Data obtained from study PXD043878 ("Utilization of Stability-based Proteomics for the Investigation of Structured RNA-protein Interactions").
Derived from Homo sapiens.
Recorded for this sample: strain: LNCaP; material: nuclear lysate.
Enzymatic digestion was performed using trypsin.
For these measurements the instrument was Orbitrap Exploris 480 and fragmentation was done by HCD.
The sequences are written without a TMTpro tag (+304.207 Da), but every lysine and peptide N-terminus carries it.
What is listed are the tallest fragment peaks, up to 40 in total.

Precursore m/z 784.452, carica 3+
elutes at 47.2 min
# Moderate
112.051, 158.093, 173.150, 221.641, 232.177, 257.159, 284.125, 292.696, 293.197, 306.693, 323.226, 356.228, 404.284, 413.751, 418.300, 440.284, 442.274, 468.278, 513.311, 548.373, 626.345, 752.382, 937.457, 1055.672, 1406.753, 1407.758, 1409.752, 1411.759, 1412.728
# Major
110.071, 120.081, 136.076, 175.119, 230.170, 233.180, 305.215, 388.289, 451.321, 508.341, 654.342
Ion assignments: 451.32 y1 +K | 508.34 y2 +G | 1055.67 y4 +N(+0.98)K | 468.28 b1 +Y | 654.34 b3 +GE | 937.46 b6 +PGE | 440.28 a1 | 626.35 a3 | 284.13 internal-GEP | 120.08 Imm-F | 136.08 Imm-Y | 305.22 intact tag
Best candidate: YGEPGEVFIN(+0.98)KGK (0.85); or YGEPGEVFINKGK selected as M+1 (0.10)
Deamidation and a 13C precursor both add about 1 Da.
Modified residues: deamidation on N10; Intensity explained: 41%; Bonds covered: 6 of 12